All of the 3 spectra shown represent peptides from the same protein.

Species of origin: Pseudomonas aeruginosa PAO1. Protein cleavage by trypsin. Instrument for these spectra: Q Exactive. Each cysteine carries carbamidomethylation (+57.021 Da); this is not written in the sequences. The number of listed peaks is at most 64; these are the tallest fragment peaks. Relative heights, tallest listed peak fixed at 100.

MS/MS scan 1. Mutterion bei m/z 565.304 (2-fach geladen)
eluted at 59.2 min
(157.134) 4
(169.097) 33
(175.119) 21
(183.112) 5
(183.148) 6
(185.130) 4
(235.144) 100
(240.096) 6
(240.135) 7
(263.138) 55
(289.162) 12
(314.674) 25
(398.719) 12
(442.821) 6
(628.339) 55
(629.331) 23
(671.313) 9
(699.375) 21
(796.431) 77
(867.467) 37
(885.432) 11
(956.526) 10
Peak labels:
- 175.119: y1
- 289.162: y2
- 628.339: y5
- 314.674: y5^2
- 699.375: y6
- 796.431: y7
- 398.719: y7^2
- 867.467: y8
- 263.138: b2
- 235.144: a2
- 169.097: AP internal
- 240.135: APA internal
Candidates:
* YVAPAPIENR (confidence 99%)

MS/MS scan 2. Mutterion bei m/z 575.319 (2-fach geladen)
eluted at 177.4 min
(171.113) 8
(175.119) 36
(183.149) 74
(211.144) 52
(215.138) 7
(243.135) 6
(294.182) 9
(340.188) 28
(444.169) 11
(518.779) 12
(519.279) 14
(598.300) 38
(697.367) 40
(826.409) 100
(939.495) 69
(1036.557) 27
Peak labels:
- 175.119: y1
- 598.300: y4
- 697.367: y5
- 826.409: y6
- 939.495: y7
- 1036.557: y8
- 518.779: y8^2
- 211.144: b2
- 183.149: a2
- 215.138: LE-CO internal
- 243.135: LE internal
- 340.188: PLE internal
- 519.279: y8^2 M+1
Candidates:
* LPLEVFFER (confidence 99%)

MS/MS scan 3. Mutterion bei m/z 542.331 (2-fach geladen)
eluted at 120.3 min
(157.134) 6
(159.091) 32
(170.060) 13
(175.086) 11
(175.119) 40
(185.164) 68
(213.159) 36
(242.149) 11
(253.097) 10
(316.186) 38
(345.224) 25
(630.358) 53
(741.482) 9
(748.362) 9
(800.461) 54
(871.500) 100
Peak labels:
- 175.119: y1
- 345.224: y3
- 630.358: y6
- 800.461: y8
- 871.500: y9
- 213.159: b2
- 185.164: a2
- 242.149: LAG internal
Candidates:
* VLAGLGLDAVR (confidence 99%)

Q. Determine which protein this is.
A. Probable AMP-binding enzyme (PA1617, Q9I3A5).

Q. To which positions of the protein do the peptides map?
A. LPLEVFFER (7-15), VLAGLGLDAVR (297-307), YVAPAPIENR (433-442).

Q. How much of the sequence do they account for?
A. 30 of 555 amino acid residues (5%).